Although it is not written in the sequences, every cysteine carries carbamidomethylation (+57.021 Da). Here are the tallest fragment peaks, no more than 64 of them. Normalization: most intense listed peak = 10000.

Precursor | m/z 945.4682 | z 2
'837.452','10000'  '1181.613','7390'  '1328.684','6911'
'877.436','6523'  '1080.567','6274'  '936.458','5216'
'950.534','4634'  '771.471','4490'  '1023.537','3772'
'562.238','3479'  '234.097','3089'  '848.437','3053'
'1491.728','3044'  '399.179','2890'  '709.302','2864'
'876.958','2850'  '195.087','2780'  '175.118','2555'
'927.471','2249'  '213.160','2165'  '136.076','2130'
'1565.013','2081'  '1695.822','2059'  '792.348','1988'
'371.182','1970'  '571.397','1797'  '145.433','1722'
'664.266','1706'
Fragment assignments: {"136.076": "imm(Y)", "175.118": "y1", "195.087": "b2", "213.160": "int(LV)", "234.097": "b3-H2O", "371.182": "a4", "399.179": "b4", "562.238": "b5", "571.397": "y5", "709.302": "b6", "771.471": "y7", "792.348": "b7-H2O", "848.437": "y15++", "936.458": "p-H2O++", "1023.537": "y9", "1080.567": "y10", "1181.613": "y11", "1328.684": "y12", "1491.728": "y13", "1695.822": "y15"}
Peptide call: HGGFYFTGHDAEALLVR
Match probability: 99%
Theoretical neutral mass: 1888.9220 Da
Error: -0.1 ppm
Matched intensity: 69%
Protein match: Spermatogenesis-associated protein 20-like TRX domain-containing protein (BATR1942_18470, A0ABM5M3A2)
Protein positions: 518-534
Taxon: Bacillus atrophaeus
Neutral mass: 1888.922 Da

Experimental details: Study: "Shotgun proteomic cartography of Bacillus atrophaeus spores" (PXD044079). The biological source of the sample is Bacillus atrophaeus ATCC 9372. Sample conditions: strain: ATCC 9372; material: spores; extract: SDS-PAGE single band, trypsin digest. The proteins underwent trypsin digestion. Measured on Q Exactive HF.